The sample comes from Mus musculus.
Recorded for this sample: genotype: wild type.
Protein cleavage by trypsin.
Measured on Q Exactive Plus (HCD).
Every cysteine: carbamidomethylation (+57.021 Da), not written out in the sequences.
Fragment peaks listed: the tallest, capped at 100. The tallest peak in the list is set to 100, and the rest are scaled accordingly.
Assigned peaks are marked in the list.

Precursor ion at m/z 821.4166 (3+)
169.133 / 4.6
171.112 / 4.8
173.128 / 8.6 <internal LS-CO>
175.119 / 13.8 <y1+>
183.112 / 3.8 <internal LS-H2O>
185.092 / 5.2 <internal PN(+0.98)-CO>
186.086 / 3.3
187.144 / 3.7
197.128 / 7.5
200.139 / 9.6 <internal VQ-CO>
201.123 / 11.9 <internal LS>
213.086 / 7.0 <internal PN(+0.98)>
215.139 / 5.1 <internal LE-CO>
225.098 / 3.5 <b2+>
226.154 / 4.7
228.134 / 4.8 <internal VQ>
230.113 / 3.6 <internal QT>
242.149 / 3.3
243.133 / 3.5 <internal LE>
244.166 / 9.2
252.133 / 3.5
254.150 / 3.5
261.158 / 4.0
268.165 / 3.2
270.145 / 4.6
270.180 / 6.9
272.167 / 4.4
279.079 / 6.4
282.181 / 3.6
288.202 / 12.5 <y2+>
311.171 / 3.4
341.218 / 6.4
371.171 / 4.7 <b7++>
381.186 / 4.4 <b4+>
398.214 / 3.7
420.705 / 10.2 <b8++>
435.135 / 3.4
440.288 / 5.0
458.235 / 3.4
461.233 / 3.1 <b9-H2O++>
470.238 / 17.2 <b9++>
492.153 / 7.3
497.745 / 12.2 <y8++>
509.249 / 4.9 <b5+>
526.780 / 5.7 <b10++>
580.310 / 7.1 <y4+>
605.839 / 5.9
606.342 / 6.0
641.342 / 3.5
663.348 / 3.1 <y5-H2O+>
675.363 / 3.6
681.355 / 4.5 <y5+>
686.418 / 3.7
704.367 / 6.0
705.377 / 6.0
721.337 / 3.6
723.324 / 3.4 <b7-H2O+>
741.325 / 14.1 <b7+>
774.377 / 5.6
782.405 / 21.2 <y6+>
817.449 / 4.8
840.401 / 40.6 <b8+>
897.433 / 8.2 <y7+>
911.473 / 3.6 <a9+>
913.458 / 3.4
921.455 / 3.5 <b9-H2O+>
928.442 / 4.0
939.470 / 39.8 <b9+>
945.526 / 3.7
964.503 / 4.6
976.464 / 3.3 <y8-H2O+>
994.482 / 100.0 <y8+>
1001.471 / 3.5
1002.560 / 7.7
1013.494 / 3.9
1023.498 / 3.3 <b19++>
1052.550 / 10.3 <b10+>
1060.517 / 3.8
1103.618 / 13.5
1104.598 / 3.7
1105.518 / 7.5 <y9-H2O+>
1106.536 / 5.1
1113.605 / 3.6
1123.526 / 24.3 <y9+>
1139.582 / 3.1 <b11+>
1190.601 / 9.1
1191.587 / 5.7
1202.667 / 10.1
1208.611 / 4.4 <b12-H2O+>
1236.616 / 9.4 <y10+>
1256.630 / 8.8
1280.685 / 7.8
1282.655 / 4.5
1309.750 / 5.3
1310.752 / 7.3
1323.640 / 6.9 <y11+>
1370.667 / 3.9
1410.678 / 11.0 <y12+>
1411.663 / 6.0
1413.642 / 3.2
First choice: SHGVQTMVVLSSLEPN(+0.98)TTYEIR
Confidence: 0.99
Lower-ranked matches: nothing close
Modifications: deamidation on N16
Precursor error: +4.9 ppm
Intensity explained: 62%
Cleavages seen: 18 of 21
Source protein: Neural cell adhesion molecule 2 (Ncam2, O35136)
Position in protein: 547-568
Neutral mass: 2461.228 Da
Residues whose order the peaks leave open: S1-H2, G3-V4, T6-M7